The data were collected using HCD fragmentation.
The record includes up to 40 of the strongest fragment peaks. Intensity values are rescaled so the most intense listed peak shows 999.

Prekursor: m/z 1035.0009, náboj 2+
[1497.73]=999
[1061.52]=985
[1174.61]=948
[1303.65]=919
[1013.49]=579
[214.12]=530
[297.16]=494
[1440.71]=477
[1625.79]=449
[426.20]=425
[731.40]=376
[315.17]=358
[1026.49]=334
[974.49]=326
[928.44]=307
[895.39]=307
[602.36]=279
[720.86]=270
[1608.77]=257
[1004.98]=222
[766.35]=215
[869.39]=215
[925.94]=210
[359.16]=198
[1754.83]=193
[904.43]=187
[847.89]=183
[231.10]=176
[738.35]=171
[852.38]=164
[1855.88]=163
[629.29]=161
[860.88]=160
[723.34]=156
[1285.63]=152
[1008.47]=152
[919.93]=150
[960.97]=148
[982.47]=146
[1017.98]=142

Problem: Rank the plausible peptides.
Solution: [+43.0058]-AVTEQGHELSNEERNLLS
Confidence in the match: 99%
Alternatives: none found

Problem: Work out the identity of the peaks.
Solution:
y5+ 602.36
y6+ 731.40
y8+ 974.49
y9+ 1061.52
y10+ 1174.61
y11+ 1303.65
y12+ 1440.71
y12++ 720.86
y13+ 1497.73
y14+ 1625.79
y15+ 1754.83
y16+ 1855.88
y16++ 928.44
b2+ 214.12
b3+ 315.17
b6+ 629.29
b7+ 766.35
b8+ 895.39
b9+ 1008.47
b15++ 869.39
b16++ 925.94
b17++ 982.47
y11-H2O+ 1285.63
y14-NH3+ 1608.77
y16-NH3++ 919.93
b3-H2O+ 297.16
b4-H2O+ 426.20
b15-NH3++ 860.88
a7+ 738.35
p-NH3++ 1026.49
internal-TE 231.10
internal-TEQ 359.16

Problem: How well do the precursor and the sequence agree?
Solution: From the calculated m/z, 1034.9983, an error of +2.5 ppm follows.

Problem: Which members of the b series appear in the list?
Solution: b2, b3, b6, b7, b8, b9, b15, b16 and b17.

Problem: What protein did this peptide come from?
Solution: 14-3-3 protein beta/alpha (YWHAB, P31946), residues 30 to 47.